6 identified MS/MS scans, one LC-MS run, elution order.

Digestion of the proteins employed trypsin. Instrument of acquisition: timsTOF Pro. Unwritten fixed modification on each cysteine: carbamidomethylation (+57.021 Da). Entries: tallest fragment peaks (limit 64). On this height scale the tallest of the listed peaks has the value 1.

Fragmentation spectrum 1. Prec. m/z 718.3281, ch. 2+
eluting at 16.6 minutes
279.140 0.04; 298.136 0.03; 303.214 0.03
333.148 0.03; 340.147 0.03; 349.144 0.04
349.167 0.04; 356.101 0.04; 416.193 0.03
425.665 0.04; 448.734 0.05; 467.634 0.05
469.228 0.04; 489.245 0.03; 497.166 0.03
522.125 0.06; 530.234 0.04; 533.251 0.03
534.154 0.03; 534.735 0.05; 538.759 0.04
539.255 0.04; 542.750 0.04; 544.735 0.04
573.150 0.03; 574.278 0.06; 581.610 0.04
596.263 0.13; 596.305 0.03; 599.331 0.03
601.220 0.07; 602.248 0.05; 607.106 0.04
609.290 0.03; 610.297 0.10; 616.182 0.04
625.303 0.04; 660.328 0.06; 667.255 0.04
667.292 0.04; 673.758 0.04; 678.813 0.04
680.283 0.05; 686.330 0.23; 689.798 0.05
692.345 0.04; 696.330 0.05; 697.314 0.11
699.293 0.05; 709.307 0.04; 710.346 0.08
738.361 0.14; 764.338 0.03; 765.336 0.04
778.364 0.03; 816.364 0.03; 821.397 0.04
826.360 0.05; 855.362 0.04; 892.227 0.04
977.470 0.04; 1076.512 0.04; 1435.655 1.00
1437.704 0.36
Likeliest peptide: MIDHLQTTM(+15.99)SDK
How sure: high
Annotated peaks:
m/z 349.167: y3+
m/z 826.360: y7+
m/z 1076.512: y9+
m/z 538.759: y9++
m/z 596.263: y10++
m/z 610.297: b5+
m/z 738.361: b6+
m/z 680.283: y6-H2O+
m/z 530.234: y9-NH3++
m/z 821.397: b7-H2O+
m/z 686.330: precursor-CH4SO++
m/z 1435.655: precursor+

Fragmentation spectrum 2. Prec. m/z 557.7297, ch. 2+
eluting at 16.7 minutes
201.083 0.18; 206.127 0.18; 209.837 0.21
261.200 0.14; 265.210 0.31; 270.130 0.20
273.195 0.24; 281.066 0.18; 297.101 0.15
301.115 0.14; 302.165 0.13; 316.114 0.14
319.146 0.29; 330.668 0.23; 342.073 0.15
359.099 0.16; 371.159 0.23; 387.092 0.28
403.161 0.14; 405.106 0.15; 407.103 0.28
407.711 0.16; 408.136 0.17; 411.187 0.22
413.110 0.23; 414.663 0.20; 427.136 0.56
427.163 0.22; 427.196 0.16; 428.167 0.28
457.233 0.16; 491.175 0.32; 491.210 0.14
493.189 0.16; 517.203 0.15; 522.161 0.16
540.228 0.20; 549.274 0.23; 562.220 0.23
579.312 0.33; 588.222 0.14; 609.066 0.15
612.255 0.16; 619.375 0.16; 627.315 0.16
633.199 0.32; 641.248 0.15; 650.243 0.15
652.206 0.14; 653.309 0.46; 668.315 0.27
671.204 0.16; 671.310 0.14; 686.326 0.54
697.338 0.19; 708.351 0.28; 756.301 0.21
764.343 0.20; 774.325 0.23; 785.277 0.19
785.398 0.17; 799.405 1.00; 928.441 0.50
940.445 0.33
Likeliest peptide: MCDEYTAPK
How sure: high
Annotated peaks:
m/z 579.312: y5+
m/z 708.351: y6+
m/z 407.103: b3+

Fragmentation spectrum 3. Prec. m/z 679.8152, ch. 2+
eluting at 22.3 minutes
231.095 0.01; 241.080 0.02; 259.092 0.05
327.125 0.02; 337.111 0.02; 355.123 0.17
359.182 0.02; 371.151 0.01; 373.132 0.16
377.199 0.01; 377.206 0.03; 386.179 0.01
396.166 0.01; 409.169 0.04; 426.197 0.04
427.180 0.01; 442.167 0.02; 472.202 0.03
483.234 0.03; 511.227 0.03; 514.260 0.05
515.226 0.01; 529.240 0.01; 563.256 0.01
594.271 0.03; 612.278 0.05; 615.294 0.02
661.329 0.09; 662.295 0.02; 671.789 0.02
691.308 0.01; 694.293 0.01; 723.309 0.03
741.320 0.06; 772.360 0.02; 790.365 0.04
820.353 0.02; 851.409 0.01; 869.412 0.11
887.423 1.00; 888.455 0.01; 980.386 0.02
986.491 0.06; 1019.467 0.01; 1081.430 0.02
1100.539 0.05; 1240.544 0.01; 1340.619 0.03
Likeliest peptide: EENVPEFHTEK
How sure: very high
Annotated peaks:
m/z 377.206: y3+
m/z 514.260: y4+
m/z 661.329: y5+
m/z 790.365: y6+
m/z 887.423: y7+
m/z 986.491: y8+
m/z 1100.539: y9+
m/z 615.294: y10++
m/z 259.092: b2+
m/z 373.132: b3+
m/z 472.202: b4+
m/z 772.360: y6-H2O+
m/z 869.412: y7-H2O+
m/z 241.080: b2-H2O+
m/z 355.123: b3-H2O+
m/z 231.095: a2+
m/z 386.179: FHT internal
m/z 511.227: PEFH internal
m/z 515.226: EFHT internal
m/z 612.278: PEFHT internal
m/z 741.320: PEFHTE internal

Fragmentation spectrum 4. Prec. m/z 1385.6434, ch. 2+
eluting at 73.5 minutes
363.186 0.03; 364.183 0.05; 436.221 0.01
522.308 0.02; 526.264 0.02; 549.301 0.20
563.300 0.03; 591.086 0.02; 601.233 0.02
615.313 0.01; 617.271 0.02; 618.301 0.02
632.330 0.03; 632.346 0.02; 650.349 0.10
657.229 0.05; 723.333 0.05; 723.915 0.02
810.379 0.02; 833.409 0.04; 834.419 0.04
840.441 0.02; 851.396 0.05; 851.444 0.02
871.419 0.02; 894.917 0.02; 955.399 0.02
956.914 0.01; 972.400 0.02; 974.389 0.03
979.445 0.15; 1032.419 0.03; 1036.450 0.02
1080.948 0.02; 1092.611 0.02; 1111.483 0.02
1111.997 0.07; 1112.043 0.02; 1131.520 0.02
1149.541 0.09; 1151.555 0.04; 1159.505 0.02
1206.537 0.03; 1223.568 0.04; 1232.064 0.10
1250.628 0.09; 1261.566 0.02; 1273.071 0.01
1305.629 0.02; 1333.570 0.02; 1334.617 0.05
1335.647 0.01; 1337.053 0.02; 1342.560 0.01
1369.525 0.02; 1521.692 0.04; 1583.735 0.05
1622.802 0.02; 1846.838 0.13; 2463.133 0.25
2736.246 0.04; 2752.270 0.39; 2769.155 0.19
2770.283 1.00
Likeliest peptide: (-17.03)-QPVQITCNPQGQWTGIQQCTVSEK
How sure: very high
Annotated peaks:
m/z 363.186: y3+
m/z 563.300: y5+
m/z 723.333: y6+
m/z 851.396: y7+
m/z 979.445: y8+
m/z 1250.628: y11+
m/z 1111.483: y19++
m/z 2463.133: y21+
m/z 1232.064: y21++
m/z 436.221: b4+
m/z 549.301: b5+
m/z 650.349: b6+
m/z 810.379: b7+
m/z 1149.541: b10+
m/z 1206.537: b11+
m/z 1334.617: b12+
m/z 1223.568: y21-NH3++
m/z 1273.071: y22-NH3++
m/z 632.346: b6-H2O+
m/z 1131.520: b10-H2O+
m/z 2770.283: precursor+

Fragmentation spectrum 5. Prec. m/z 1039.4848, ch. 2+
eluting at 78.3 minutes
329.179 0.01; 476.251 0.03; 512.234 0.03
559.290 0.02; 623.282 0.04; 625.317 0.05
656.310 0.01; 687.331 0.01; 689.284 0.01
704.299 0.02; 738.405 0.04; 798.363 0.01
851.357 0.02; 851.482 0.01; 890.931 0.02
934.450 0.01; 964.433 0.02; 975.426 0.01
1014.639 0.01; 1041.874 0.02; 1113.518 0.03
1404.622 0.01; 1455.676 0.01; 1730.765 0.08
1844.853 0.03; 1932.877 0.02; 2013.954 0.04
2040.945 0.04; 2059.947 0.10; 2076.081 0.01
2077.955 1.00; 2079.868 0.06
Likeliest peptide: FSLQM(+15.99)TTDDGDILLDYSK
How sure: high
Annotated peaks:
m/z 512.234: y4+
m/z 625.317: y5+
m/z 738.405: y6+
m/z 851.482: y7+
m/z 1455.676: y13+
m/z 1730.765: y15+
m/z 476.251: b4+
m/z 623.282: b5+
m/z 2077.955: precursor+

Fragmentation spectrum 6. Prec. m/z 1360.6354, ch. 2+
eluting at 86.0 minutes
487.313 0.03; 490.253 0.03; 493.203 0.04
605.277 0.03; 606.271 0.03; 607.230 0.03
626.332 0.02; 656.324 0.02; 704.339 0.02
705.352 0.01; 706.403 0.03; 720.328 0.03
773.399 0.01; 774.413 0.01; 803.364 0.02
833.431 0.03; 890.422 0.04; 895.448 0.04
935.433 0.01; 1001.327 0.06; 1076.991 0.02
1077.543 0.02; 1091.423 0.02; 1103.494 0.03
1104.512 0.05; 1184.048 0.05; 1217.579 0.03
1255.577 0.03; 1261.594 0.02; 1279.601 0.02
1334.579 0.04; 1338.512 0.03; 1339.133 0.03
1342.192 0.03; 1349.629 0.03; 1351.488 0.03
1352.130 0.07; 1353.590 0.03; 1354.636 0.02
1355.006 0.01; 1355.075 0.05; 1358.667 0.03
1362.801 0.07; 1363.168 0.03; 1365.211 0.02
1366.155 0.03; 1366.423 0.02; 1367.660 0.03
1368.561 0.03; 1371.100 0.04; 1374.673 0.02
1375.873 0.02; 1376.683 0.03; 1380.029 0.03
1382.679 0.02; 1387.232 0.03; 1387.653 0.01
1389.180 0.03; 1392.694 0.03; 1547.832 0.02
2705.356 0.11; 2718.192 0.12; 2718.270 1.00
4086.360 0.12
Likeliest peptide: VIAYYYDTNGDAIANSVWVDVEDK
How sure: high
Annotated peaks:
m/z 490.253: y4+
m/z 605.277: y5+
m/z 704.339: y6+
m/z 890.422: y7+
m/z 1261.594: y11+
m/z 1374.673: y12+
m/z 773.399: b6+
m/z 1103.494: b9+
m/z 1352.130: precursor-NH3++